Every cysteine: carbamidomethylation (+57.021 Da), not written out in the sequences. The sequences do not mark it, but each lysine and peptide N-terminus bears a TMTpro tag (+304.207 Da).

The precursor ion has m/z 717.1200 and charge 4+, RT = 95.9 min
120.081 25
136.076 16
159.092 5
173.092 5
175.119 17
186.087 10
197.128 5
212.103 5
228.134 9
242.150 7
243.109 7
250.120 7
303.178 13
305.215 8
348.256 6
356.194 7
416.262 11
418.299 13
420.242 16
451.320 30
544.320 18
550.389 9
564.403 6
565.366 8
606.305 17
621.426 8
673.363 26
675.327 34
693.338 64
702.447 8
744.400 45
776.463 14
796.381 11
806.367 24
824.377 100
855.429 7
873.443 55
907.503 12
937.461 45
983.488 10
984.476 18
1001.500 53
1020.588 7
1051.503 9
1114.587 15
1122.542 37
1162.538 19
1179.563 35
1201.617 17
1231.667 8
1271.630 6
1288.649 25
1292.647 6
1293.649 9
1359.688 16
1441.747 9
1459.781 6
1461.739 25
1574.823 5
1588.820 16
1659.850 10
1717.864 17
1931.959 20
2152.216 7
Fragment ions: y1 at 175.119, y2 at 303.178, y3 at 416.262, y4 at 544.320, y5 at 673.363, y6 at 744.400, y7 at 873.443, y8 at 1001.500, y9 at 1114.587, y10 at 1201.617, y11 at 1288.649, y12 at 1359.688, b1 at 420.242, b3 at 606.305, b4 at 693.338, b5 at 824.377, b6 at 937.461, b7 at 1051.503, b8 at 1122.542, b9 at 1179.563, b10 at 1292.647, y7-18 at 855.429, y8-18 at 983.488, y8-17 at 984.476, y11-17 at 1271.630, b4-18 at 675.327, b5-18 at 806.367, b9-17 at 1162.538, a5 at 796.381, int TA at 173.092, int NA at 186.087, int LN at 228.134, int LQ at 242.150, int NAG at 243.109, int LNAG at 356.194, intact tag at 305.215, b10 iso1 at 1293.649
Proposed peptides:
* N(deam)GESMLNAGLITASSLQEAEQLQR	0.99
PTMs: deamidation on N1
Calculated monoisotopic mass: 2864.4510 Da
Precursor mass error: -0.1 ppm
Matched intensity: 73%
Bonds covered: 21 of 23
Protein match: Triple functional domain protein (Trio, F1M0Z1)
Observed mass: 2864.451 Da
Order not shown by the fragments: G2-E3, I11-T12

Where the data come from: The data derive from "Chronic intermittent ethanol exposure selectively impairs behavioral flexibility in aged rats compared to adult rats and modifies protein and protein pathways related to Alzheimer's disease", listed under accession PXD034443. Source organism: Rattus norvegicus. Conditions of this sample: material: hippocampus; time: young adult (8 weeks old at start); tmt mix: ethanol gavage and water gavage rats; fraction: 20. Digestion of the proteins employed trypsin. Data were collected on Q Exactive HF.